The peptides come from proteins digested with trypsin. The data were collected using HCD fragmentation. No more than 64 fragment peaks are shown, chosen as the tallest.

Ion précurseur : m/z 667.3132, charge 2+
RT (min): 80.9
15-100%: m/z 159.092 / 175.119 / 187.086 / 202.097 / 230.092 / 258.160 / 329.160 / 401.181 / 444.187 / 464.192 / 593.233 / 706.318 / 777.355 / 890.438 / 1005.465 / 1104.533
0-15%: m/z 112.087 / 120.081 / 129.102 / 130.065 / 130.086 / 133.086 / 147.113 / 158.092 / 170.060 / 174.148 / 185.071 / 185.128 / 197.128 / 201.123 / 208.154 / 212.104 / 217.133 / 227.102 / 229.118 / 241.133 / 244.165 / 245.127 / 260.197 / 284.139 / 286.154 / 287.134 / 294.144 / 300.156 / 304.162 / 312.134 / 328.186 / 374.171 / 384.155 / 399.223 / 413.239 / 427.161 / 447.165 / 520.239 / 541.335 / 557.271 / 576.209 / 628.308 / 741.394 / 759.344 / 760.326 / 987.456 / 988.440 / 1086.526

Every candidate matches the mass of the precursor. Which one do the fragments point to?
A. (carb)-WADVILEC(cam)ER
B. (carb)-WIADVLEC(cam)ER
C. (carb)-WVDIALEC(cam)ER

Answer: C ((carb)-WVDIALEC(cam)ER).

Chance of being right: 99%
Ions assigned:
777.355: y6
1005.465: y8
230.092: b1
706.318: y5
1104.533: y9
444.187: b3
159.092: Imm-W
890.438: y7
202.097: a1
593.233: y4
175.119: y1
464.192: y3
329.160: b2
557.271: b4
628.308: b5
447.165: y3-17
201.123: internal-DI-28
300.156: internal-DIA
286.154: y2-18
987.456: y8-18
759.344: y6-18
741.394: b6
576.209: y4-17
988.440: y8-17
229.118: internal-DI
304.162: y2
399.223: internal-VDIA
1086.526: y9-18
328.186: internal-VDI
185.128: internal-IA
158.092: y1-17
760.326: y6-17
112.087: Imm-R-17
413.239: internal-DIAL
287.134: y2-17